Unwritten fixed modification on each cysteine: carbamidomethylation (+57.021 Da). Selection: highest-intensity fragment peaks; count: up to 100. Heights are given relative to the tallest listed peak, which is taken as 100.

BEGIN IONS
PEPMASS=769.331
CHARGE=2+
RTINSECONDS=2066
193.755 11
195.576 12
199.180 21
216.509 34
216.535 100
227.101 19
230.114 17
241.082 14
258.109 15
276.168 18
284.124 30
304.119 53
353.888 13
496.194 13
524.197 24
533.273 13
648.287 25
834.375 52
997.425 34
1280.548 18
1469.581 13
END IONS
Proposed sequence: QEGPEYWDQETR (0.99)
Modifications: none
Monoisotopic mass: 1536.6481 Da
Bonds covered: 6 of 11
Neutral mass: 1536.647 Da
Ion assignments: 227.101 (int. PE), 230.114 (a2), 241.082 (b2-NH3), 258.109 (b2), 276.168 (y2), 284.124 (int. EGP), 524.197 (b5-NH3), 533.273 (y4), 648.287 (y5), 834.375 (y6), 997.425 (y7), 1280.548 (y10)

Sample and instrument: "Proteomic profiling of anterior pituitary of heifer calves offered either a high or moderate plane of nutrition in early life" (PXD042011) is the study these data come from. Species of origin: Bos taurus. Digestion: trypsin. Spectra were acquired by HCD fragmentation; the instrument was Q Exactive HF.